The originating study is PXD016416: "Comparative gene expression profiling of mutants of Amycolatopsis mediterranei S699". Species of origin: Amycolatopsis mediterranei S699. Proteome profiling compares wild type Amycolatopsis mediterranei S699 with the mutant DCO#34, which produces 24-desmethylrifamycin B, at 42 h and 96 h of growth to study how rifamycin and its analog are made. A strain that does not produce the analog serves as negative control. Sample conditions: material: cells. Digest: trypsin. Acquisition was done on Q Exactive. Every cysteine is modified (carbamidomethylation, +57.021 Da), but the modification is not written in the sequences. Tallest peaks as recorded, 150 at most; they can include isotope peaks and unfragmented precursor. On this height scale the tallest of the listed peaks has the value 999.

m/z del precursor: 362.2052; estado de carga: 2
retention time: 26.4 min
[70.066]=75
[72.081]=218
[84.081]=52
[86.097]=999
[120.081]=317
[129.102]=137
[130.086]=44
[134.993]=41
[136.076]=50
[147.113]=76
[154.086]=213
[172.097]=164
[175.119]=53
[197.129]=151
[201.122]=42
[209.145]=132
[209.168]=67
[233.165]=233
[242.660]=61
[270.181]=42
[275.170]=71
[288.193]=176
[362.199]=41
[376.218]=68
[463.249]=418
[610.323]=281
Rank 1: LFSTGAK
Estimated confidence: secure
Could also be: none
PTMs: none
Chemical formula: C33H54N8O10
Protein: Penicillin binding protein (RAM_47625, A0A9R0PB82)
Position in protein: 452-458
Taxon: Amycolatopsis mediterranei
Observed mass: 722.396 Da
Order not shown by the fragments: G5-A6
Peak assignments: 84.081 (imm K-NH3), 86.097 (imm L/I), 120.081 (imm F), 129.102 (y1-H2O), 130.086 (y1-NH3), 147.113 (y1), 201.122 (y2-NH3), 233.165 (a2), 275.170 (y3), 376.218 (y4), 463.249 (y5), 610.323 (y6)